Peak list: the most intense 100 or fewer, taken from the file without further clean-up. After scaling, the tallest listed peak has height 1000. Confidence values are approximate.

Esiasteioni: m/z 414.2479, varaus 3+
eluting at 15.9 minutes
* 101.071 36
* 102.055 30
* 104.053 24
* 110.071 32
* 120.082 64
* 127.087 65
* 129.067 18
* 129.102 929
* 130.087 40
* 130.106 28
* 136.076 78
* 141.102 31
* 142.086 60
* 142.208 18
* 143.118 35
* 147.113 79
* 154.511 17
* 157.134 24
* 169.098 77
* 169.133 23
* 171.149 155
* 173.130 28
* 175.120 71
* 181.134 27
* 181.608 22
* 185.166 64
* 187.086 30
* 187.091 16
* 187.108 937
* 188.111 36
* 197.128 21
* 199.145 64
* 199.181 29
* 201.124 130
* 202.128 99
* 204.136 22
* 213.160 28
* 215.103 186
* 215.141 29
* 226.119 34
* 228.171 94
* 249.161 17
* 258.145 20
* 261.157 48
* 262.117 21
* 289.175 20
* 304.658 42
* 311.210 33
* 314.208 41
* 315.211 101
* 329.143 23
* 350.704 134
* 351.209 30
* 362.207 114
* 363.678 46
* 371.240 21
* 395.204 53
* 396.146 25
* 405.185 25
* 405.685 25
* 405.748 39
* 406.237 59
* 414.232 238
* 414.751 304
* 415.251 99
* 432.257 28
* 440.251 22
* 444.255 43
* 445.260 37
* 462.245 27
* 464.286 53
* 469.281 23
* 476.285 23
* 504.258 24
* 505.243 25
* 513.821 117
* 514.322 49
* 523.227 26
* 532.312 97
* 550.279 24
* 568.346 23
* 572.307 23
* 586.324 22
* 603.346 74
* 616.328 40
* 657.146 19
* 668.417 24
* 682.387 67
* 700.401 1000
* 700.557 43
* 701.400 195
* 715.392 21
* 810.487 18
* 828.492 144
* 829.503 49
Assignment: DVVVKPAGLTGGK (99%)
Mods: none
Formula: C55H97N15O17
Theoretical neutral mass: 1239.7187 Da
Mass error: +2.6 ppm
Bonds covered: 10 of 12
Protein: Phosphoribosylamine--glycine ligase (purD, Q6M079)
Residues the ladder does not order: D1-V2, G8-L9
Marked peaks:
y1 +K: 147.113
y2 +G: 204.136
y3 +G: 261.157
y4 +T: 362.207
y4²⁺: 181.608
y6 +GL: 532.312
y7 +A: 603.346
y8 +P: 700.401
y8²⁺: 350.704
y9 +K: 828.492
y10²⁺ +V: 464.286
y11²⁺ +V: 513.821
b2 +DV: 215.103
y1-H2O: 129.102
y1-NH3: 130.087
y6-NH3²⁺: 258.145
y7-NH3: 586.324
y8-H2O: 682.387
y9-H2O: 810.487
y9-H2O²⁺: 405.748
y9-NH3²⁺: 406.237
a2: 187.108
internal-AG-CO: 101.071
internal-AG: 129.067
internal-PA-CO: 141.102
internal-PA: 169.098
internal-VV-CO: 171.149
internal-LT-H2O: 197.128
internal-VV: 199.145
internal-LT: 215.141
internal-PAG: 226.119
internal-VK: 228.171
internal-PAGLT: 440.251
y1-H2O+i: 130.106
a2+i: 188.111
y8²⁺+i: 351.209
y11²⁺+i: 514.322
y8+i: 701.400

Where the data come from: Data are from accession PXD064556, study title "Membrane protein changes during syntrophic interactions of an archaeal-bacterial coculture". Species listed for the study: Nitratidesulfovibrio vulgaris str. Hildenborough and Methanococcus maripaludis S2. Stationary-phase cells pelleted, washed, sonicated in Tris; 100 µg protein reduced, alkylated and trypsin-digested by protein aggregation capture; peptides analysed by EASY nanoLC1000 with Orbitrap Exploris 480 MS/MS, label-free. Experimental condition: treatment: monoculture; material: whole cells; medium: CCMA medium, anaerobic, 37 °C; time: stationary phase. Protease: trypsin. Fragmentation: HCD; instrument: Orbitrap Exploris 480.